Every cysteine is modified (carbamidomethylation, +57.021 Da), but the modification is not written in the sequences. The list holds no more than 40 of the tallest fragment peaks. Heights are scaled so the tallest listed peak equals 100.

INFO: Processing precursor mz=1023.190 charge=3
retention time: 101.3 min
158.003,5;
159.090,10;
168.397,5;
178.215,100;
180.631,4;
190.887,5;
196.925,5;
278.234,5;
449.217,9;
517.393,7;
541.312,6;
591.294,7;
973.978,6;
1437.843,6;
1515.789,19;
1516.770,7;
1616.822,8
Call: YVWAATAGGVFQSITPIEIDM(ox)IVGK(gg)DR
How sure: 60%
Runners-up: -
Precursor neutral mass: 3066.548 Da
Interpreted peaks:
W immonium: 159.090
b3: 449.217
b5: 591.294
y12: 1515.789
y13: 1616.822

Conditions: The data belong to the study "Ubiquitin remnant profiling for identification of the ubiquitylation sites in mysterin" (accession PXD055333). Sample from Homo sapiens. Sample details: strain: HEK293T; material: cells; genotype: mysterin RING finger and ATPase mutant (H4014N/K2426A/K2775A) overexpression; extract: K-ε-GG ubiquitin remnant peptide enrichment. The digestion used trypsin. MS/MS on Orbitrap Fusion Lumos, fragmentation by HCD.